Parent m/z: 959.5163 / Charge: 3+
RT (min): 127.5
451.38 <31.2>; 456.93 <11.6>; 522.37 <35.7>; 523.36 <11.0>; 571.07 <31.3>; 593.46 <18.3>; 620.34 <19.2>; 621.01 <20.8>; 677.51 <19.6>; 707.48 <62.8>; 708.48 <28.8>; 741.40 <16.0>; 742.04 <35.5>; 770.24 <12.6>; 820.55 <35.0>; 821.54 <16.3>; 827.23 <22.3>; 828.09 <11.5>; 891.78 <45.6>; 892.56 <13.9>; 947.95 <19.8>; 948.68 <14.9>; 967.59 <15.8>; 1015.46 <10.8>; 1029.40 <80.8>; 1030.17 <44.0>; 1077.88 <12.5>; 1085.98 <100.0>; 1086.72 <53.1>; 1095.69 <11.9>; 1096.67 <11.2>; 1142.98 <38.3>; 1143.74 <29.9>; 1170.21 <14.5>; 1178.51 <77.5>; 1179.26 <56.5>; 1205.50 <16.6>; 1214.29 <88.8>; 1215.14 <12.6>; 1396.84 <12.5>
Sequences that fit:
- [TMTpro]-LGEH[Carbamidomethyl]NIDVLEGNEQFINAAK[TMTpro]: 60%
- [TMTpro]-LGE[Carbamidomethyl]HNIDVLEGNEQFINAAK[TMTpro]: 5%
Measured neutral mass: 2875.527 Da
Explained peaks, taking the likeliest candidate:
451.38 <31.2> = y1+; 456.93 <11.6> = b5++; 522.37 <35.7> = y2+; 523.36 <11.0> = y2+ iso1; 571.07 <31.3> = b7++; 593.46 <18.3> = y3+; 620.34 <19.2> = b8++; 621.01 <20.8> = unassigned; 677.51 <19.6> = unassigned; 707.48 <62.8> = y4+; 708.48 <28.8> = y4+ iso1; 741.40 <16.0> = b10++; 742.04 <35.5> = unassigned; 770.24 <12.6> = b11++; 820.55 <35.0> = y5+; 821.54 <16.3> = y5+ iso1; 827.23 <22.3> = b12++; 828.09 <11.5> = unassigned; 891.78 <45.6> = b13++; 892.56 <13.9> = unassigned; 947.95 <19.8> = unassigned; 948.68 <14.9> = unassigned; 967.59 <15.8> = y6+; 1015.46 <10.8> = unassigned; 1029.40 <80.8> = b15++; 1030.17 <44.0> = unassigned; 1077.88 <12.5> = unassigned; 1085.98 <100.0> = b16++; 1086.72 <53.1> = unassigned; 1095.69 <11.9> = y7+; 1096.67 <11.2> = unassigned; 1142.98 <38.3> = b17++; 1143.74 <29.9> = unassigned; 1170.21 <14.5> = unassigned; 1178.51 <77.5> = b18++; 1179.26 <56.5> = unassigned; 1205.50 <16.6> = unassigned; 1214.29 <88.8> = unassigned; 1215.14 <12.6> = unassigned; 1396.84 <12.5> = unassigned

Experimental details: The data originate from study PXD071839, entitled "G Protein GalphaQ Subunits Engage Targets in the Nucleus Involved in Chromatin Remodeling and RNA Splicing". Sample species: Homo sapiens. Recorded for this sample: strain: HEK293A; material: cells; extract: streptavidin pulldown of biotinylated proteins; multiplexed conditions: Galphaq(Q209L)-TurboID, Galphaq(wild type)-TurboID, TurboID-CaaX control. The digestion used trypsin. Fragmentation: CID; instrument: Orbitrap Fusion. Fragment tolerance: 0.5 m/z.